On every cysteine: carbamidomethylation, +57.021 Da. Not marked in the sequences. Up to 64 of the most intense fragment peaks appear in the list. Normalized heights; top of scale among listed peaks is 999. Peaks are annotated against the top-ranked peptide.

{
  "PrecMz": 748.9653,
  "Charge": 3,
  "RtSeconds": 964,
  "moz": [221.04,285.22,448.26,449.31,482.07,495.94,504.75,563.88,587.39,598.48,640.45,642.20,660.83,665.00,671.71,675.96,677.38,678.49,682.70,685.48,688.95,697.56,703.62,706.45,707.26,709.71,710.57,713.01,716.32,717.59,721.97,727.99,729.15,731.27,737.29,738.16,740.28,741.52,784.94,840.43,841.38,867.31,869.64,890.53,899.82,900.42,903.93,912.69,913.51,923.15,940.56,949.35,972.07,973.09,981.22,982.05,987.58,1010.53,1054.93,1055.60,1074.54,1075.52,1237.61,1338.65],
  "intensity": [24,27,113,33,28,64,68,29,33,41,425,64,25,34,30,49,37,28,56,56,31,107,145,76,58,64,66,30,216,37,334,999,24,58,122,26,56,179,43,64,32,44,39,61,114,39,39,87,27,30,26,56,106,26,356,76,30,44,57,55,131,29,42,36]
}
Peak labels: 448.26 (y4), 677.38 (y6), 840.43 (y7), 987.58 (y8), 1074.54 (y9), 1237.61 (y10), 1338.65 (y11), 912.69 (y16^2+), 981.22 (y17^2+), 285.22 (b2), 504.75 (b9^2+), 784.94 (b13^2+), 899.82 (b15^2+), 697.56 (y18-18^3+), 703.62 (b12^2+ or y18^3+), 449.31 (y4 iso1), 841.38 (y7 iso1), 1075.52 (y9 iso1)
Match: HM(+15.99)HGFGSHTYSM(+15.99)YNDSGER (confidence 99%)
Modifications: oxidation on M2 and oxidation on M12
Molecular formula: C93H129N29O33S2
Theoretical neutral mass: 2243.8749 Da
Neutral mass: 2243.874 Da

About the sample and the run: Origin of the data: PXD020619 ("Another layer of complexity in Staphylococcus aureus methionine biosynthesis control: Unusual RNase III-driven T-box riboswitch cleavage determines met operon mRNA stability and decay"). The origin of the sample is Staphylococcus aureus subsp. aureus str. Newman. Recorded for this sample: strain: Newman; material: cells; medium: chemically defined medium without methionine; treatment: methionine addition after methionine deprivation; dose: 10 mM methionine; time: 60 min after methionine addition; method: Orbitrap Elite, label-free. Protease for the digest: trypsin. The fragments were produced by CID. Fragment m/z values are accurate only to about 0.5.